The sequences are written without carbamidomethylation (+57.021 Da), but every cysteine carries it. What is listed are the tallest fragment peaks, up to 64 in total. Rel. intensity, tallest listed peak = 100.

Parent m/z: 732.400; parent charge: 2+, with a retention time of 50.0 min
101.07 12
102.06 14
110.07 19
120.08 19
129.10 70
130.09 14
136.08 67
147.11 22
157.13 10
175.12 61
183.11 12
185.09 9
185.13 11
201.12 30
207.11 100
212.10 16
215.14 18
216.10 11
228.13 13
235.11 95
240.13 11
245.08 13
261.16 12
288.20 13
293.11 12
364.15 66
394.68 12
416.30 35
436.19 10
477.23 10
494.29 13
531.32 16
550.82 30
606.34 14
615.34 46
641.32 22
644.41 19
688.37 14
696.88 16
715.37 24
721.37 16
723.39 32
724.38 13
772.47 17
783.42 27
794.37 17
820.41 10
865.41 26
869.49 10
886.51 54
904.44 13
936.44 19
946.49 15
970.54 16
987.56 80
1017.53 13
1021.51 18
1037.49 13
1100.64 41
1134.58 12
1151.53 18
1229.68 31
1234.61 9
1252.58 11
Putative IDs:
* AYELTNQLDKIR, 0.90
Mods: none
Elemental formula: C64H106N18O21
Calculated monoisotopic mass: 1462.7780 Da
Intensity explained: 62%
Backbone bonds with an ion: 11 of 11
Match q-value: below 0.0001
From protein: PCI domain-containing protein (100114055, A0A7M7G7B9)
Neutral mass: 1462.785 Da
Residues the ladder does not order: none
Peak identities:
207.11  a2
235.11  b2
987.56  y8
136.08  imm Y
364.15  b3
175.12  y1
886.51  y7
615.34  y10(2+)
1100.64  y9
416.30  y3
723.39  parent-18(2+)
1229.68  y10
550.82  y9(2+)
644.41  y5
215.14  int LT
772.47  y6
696.88  y11(2+)
531.32  y4
970.54  y8-17
102.06  imm E
606.34  y10-18(2+)
688.37  y11-17(2+)
494.29  y8(2+)
288.20  y2
101.07  imm Q
293.11  int YE
216.10  int TN
869.49  y7-17
477.23  b4

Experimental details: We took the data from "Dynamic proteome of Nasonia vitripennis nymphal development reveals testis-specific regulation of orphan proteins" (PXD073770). Sample from Nasonia vitripennis. Cleaved with trypsin. MS instrument: Q Exactive HF.